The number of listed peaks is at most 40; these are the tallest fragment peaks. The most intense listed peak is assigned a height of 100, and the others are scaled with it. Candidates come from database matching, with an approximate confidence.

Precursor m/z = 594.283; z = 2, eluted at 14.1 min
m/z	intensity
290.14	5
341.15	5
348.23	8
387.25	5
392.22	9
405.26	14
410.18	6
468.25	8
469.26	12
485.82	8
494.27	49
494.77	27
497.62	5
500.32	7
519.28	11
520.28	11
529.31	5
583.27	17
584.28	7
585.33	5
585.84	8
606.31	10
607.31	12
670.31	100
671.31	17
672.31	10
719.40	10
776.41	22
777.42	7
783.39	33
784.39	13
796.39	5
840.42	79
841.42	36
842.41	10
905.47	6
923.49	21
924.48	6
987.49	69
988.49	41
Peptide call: TVFGLSDSM(ox)SK
Est. probability: 99%
Next best: none found
Molecular formula: C50H82N12O19S | Monoisotopic mass: 1186.5540 Da | Explained intensity: 69% | Bonds covered: 6 of 10 | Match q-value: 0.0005 | Taxon: Saccharomyces cerevisiae | Observed mass: 1186.551 Da
Ion assignments: b3 (348.23), b4-H2O (387.25), y7 2+ (392.22), b4 (405.26), y4 (468.25), y9 2+ (494.27), b5-H2O (500.32), y5 (583.27), y5 M+1 (584.28), y6 (670.31), y6 M+1 (671.31), y7 (783.39), y7 M+1 (784.39), y8 (840.42), y8 M+1 (841.42), y9 (987.49), y9 M+1 (988.49)

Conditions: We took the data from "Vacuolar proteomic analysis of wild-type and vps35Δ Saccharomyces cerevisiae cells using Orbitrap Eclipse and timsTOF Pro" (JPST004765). Sampled organism(s): Saccharomyces cerevisiae. Experimental condition: strain: BY4741; material: isolated vacuoles; genotype: wild type; time: stationary phase. The proteins were cleaved with trypsin. Fragment tolerance: 0.5 m/z.